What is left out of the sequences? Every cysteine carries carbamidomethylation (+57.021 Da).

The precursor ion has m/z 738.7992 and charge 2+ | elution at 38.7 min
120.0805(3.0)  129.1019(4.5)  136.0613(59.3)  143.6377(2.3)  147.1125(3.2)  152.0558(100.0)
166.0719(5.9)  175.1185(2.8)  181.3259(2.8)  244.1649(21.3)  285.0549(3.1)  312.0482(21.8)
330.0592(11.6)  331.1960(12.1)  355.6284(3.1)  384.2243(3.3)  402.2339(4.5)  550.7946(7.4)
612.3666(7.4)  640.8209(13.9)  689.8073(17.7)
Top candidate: (pyro)-QS(ph)PGHQS(ph)PLASPK
Probability correct: 0.99
Mods: cyclisation to pyroglutamate on the N-terminus, phosphorylation on S2 and phosphorylation on S7; Intensity explained: 26%; Backbone bonds with an ion: 5 of 12; Protein: Zinc finger protein 687 (ZNF687, Q8N1G0); Location: 265-277; Organism: Homo sapiens; Measured neutral mass: 1475.584 Da
Assignments: 147.1125 [y1+]; 244.1649 [y2+]; 331.1960 [y3+]; 402.2339 [y4+]; 612.3666 [y6+]; 129.1019 [y1-H2O+]; 384.2243 [y4-H2O+]; 550.7946 [y11-H3PO4++]; 689.8073 [prec-H3PO4++]

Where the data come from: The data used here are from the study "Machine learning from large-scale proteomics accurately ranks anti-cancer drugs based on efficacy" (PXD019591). The sample originates from Homo sapiens. Experimental condition: material: cancer cell line. Enzyme: trypsin. What were the spectra measured on? Q Exactive Plus.